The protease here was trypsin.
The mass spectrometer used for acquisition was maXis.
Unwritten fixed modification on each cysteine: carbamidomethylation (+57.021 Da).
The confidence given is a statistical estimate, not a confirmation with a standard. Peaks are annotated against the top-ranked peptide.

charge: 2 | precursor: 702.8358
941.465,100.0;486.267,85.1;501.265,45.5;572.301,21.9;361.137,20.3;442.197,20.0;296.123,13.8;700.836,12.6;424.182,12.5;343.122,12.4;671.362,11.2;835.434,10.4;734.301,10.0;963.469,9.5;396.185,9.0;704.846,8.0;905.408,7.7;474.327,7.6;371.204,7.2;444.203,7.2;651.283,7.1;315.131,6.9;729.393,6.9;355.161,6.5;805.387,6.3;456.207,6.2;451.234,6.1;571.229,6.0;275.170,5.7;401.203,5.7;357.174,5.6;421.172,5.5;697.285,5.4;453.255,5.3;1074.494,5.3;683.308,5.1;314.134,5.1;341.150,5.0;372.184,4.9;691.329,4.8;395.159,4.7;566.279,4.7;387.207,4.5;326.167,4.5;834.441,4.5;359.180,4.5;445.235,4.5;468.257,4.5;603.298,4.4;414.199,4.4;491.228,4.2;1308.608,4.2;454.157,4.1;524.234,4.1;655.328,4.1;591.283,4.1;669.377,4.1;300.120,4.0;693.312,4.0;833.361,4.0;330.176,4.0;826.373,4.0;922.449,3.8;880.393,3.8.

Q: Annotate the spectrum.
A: 501.265 = y4 | 572.301 = y5 | 442.197 = b4 | 296.123 = b3-H2O | 424.182 = b4-H2O | 671.362 = y6 | 734.301 = b6 | 963.469 = y8 | 355.161 = int(PEQ) | 571.229 = b5 | 275.170 = y2 | 421.172 = int(QEY) | 1074.494 = y9-NH3 | 314.134 = b3 | 834.441 = y7 | 414.199 = a4 | 833.361 = b7

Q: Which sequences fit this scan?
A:
#1 PSEQEYVAPEQK 99%